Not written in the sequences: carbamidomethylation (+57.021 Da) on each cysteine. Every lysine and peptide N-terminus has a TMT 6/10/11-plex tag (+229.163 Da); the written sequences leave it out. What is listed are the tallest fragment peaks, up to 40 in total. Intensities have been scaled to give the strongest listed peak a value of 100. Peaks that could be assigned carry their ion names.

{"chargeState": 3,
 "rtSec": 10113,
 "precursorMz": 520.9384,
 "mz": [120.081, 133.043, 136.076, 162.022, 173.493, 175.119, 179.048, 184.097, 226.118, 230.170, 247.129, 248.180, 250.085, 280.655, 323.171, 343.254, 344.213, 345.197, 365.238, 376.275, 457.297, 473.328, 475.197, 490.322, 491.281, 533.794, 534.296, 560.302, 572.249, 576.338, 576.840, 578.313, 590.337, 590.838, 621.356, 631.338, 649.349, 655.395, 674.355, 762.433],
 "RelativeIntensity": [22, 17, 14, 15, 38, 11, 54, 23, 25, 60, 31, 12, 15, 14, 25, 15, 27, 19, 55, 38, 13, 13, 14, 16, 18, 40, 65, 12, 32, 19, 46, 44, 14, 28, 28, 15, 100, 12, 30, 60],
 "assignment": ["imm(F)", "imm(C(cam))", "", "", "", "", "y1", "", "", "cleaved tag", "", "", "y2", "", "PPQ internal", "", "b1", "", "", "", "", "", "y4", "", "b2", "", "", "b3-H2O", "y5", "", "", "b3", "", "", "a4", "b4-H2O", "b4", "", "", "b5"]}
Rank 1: NFSAIINPPQAC
Confidence: 99%
Also possible: nothing close
Modified residues: only the fixed ones | Molecular formula: C66[13C]4H110N17[15N]O20S | Calculated monoisotopic mass: 1559.7969 Da | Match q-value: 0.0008 | Peptide ends: one end was not made by the enzyme | Order not fixed by the main ion series: I6-N7, P9-Q10

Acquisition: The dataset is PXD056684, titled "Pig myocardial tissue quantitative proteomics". Species sampled: Sus scrofa domesticus. Recorded for this sample: strain: Large White; material: myocardial tissue. Peptides were produced with trypsin as the protease. Acquisition details: instrument Orbitrap Fusion, fragmentation HCD.